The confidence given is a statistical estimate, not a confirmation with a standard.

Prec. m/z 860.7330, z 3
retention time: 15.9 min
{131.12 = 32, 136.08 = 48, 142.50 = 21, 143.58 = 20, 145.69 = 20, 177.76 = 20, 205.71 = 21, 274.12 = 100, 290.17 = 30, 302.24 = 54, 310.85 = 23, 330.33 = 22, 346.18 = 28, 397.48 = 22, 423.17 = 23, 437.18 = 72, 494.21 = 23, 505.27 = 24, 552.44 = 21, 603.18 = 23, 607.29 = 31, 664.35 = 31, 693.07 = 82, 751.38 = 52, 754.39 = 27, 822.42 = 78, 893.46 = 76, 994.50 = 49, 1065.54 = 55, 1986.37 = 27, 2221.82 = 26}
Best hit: LC(cam)YVALDFEQEM(ox)ATAASTSSLEK, probability 90%
Modified residues: carbamidomethylation on C2 and oxidation on M12
Monoisotopic mass: 2579.1771 Da
Mass error: +0.0 ppm
Bonds covered: 9 of 22
Precursor neutral mass: 2579.177 Da
Order taken from the database: L1-C2, V4-A5, L6-M12, T18-K23
Fragment matches: 136.08 [imm(Y)], 274.12 [b2], 423.17 [internal-C(cam)YV], 437.18 [b3], 494.21 [internal-C(cam)YVA], 607.29 [b5], 664.35 [y6], 751.38 [y7], 822.42 [y8], 893.46 [y9], 994.50 [y10], 1065.54 [y11]

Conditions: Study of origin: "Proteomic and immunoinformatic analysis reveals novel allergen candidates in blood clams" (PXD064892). The protein sample was treated with trypsin for digestion. Instrument: Orbitrap Exploris 240.